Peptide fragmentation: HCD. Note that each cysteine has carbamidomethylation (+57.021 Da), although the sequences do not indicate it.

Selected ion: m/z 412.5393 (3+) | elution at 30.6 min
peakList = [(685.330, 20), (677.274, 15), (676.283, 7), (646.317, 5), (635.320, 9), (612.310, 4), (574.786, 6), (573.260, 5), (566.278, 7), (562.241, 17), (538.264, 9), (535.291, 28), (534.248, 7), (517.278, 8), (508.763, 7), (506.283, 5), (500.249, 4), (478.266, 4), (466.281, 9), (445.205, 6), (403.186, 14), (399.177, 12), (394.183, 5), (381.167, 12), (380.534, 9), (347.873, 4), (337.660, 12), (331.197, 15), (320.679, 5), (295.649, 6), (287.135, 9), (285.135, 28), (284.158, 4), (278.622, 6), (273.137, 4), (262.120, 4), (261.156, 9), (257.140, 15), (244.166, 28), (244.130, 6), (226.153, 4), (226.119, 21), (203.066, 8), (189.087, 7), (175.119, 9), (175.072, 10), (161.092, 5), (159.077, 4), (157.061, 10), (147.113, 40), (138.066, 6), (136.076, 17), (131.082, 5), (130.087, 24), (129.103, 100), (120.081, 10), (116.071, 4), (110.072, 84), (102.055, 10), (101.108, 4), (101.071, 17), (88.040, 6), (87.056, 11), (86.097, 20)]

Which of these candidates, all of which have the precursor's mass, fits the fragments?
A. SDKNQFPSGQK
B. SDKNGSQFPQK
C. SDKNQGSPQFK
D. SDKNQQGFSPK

Candidate D: SDKNQQGFSPK. Matched b and y fragment ions: 7 for A, 5 for B, 7 for C and 11 for D.

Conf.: 99%
Peak assignments: 87.056 [immonium N], 88.040 [immonium D], 101.071 [immonium Q], 101.108 [immonium K], 120.081 [immonium F], 129.103 [y1-H2O+], 130.087 [y1-NH3+], 147.113 [y1+], 175.072 [a2+], 203.066 [b2+], 226.153 [y2-H2O+], 244.166 [y2+], 278.622 [b5-NH3++], 287.135 [b5++], 331.197 [y3+], 445.205 [b4+], 478.266 [y4+], 508.763 [y9-NH3++], 517.278 [y9++], 535.291 [y5+], 566.278 [y10-NH3++], 573.260 [b5+], 574.786 [y10++], 646.317 [y6-NH3+]